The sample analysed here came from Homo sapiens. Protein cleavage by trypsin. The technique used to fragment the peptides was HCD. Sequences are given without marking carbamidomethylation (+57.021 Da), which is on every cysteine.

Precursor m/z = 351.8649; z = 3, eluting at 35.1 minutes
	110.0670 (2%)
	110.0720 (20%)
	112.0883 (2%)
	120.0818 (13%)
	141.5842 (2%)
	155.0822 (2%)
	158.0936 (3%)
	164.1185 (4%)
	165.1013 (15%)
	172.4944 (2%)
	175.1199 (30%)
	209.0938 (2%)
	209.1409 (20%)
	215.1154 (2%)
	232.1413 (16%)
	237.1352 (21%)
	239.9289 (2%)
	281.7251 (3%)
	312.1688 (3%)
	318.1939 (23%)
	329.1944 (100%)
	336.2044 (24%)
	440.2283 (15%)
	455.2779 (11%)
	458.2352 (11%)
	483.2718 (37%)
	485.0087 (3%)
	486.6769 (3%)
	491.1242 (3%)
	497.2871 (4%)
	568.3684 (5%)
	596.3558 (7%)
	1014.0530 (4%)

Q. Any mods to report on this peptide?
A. None to report.

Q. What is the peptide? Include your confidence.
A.
  HVVFLEPGR - 0.90

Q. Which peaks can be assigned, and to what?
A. 175.1199 y1+, 232.1413 y2+, 329.1944 y3+, 165.1013 y3++, 458.2352 y4+, 237.1352 b2+, 336.2044 b3+, 483.2718 b4+, 596.3558 b5+, 158.0936 y1-NH3+, 215.1154 y2-NH3+, 312.1688 y3-NH3+, 440.2283 y4-H2O+, 110.0670 b2-H2O++, 318.1939 b3-H2O+, 209.1409 a2+, 455.2779 a4+, 155.0822 internal PG, 110.0720 Imm-H, 112.0883 Imm-R-NH3, 120.0818 Imm-F

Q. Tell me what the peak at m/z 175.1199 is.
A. That peak, m/z 175.1199, is y1+: the last residue (R), charge 1+.